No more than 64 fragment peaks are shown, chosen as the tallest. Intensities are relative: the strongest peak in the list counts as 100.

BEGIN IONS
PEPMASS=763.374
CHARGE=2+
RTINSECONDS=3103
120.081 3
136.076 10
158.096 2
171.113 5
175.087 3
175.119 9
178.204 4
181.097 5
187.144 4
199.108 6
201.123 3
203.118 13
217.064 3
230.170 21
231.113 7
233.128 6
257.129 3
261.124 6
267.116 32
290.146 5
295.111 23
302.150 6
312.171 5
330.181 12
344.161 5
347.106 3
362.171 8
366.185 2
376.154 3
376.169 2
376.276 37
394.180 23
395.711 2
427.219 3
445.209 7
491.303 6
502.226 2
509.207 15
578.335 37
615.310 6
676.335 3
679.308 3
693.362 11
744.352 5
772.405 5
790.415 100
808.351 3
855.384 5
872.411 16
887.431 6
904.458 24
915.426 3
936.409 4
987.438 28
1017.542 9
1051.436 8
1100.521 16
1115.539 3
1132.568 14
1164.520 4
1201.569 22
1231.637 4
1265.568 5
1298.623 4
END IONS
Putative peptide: M[+15.9949]FVDLNPDSDK[+229.1629] [almost certain, 99%]
Chemical formula: C63[13C]4H105N14[15N]O23S
Calculated monoisotopic mass: 1524.7333 Da
Share of listed intensity explained: 63%
Order taken from the database: M1-F2
Peak assignments: F immonium (120.081); cleaved tag (230.170); b2-64 (231.113); a2 (267.116); b2 (295.111); b3-64 (330.181); int(FVD) (362.171); a3 (366.185); b3-18 (376.169); y1 (376.276); b3 (394.180); y5(2+) (395.711); b4-64 (445.209); y2 (491.303); b4 (509.207); y3 (578.335); y4-17 (676.335); y4 (693.362); y5-18 (772.405); y5 (790.415); y6-17 (887.431); y6 (904.458); y7 (1017.542); y8-17 (1115.539); y8 (1132.568); y9 (1231.637)

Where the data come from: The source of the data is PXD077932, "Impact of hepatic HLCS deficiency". The specimen is from Mus musculus. The sample: run type: fraction series; material: liver; genotype: Hlcs floxed; time: 24 h fasted; tmt mix: eGFP-injected control and iCre-injected Hlcs liver knockout; fraction: 11. The protease used was trypsin. Setup: Orbitrap Fusion Lumos, HCD.